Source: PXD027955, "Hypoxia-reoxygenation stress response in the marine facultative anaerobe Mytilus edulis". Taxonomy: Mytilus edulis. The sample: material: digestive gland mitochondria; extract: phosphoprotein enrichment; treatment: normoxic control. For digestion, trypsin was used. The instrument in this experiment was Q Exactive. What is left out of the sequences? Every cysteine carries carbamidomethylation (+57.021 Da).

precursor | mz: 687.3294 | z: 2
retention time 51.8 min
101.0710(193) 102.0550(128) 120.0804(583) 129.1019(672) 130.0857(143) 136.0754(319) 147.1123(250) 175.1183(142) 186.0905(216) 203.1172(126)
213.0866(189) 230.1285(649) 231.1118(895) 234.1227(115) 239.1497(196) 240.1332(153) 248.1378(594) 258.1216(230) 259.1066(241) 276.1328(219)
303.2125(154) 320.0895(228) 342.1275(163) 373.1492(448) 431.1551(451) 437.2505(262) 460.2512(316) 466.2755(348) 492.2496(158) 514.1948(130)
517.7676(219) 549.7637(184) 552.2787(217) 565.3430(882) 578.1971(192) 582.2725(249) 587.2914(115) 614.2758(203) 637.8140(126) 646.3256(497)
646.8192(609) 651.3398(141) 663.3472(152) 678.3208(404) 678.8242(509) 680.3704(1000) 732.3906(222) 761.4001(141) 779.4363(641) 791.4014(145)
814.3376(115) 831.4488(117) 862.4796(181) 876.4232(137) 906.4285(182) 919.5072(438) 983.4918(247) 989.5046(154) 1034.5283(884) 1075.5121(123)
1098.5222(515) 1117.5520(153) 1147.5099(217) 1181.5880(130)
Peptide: QFN[+0.9840]GM[+15.9949]VDVYRK
Estimated confidence: firm
Molecular formula: C60H92N16O19S; Explained intensity: 60%; From protein: ADP/ATP translocase (MEDL_43957, A0A8S3TBB4); Taxon: Mytilus edulis; Precursor neutral mass: 1372.644 Da; Residues whose order the peaks leave open: Q1-F2, G4-M5
Fragment matches:
101.0710,a1
120.0804,immonium F
129.1019,y1-H2O
130.0857,y1-NH3
136.0754,immonium Y
147.1123,y1
248.1378,a2
258.1216,b2-H2O
259.1066,b2-NH3
276.1328,b2
303.2125,y2
320.0895,int. N[+0.9840]GM[+15.9949]
373.1492,b3-H2O
431.1551,b4-NH3
460.2512,y8-CH4SO²⁺
466.2755,y3
492.2496,y8²⁺
517.7676,y9-CH4SO²⁺
549.7637,y9²⁺
565.3430,y4
614.2758,b10²⁺
663.3472,y5-NH3
678.3208,p-H2O²⁺
678.8242,p-H2O²⁺ M+1
680.3704,y5
779.4363,y6
862.4796,y7-CH4SO
983.4918,y8
1034.5283,y9-CH4SO
1098.5222,y9
1181.5880,y10-CH4SO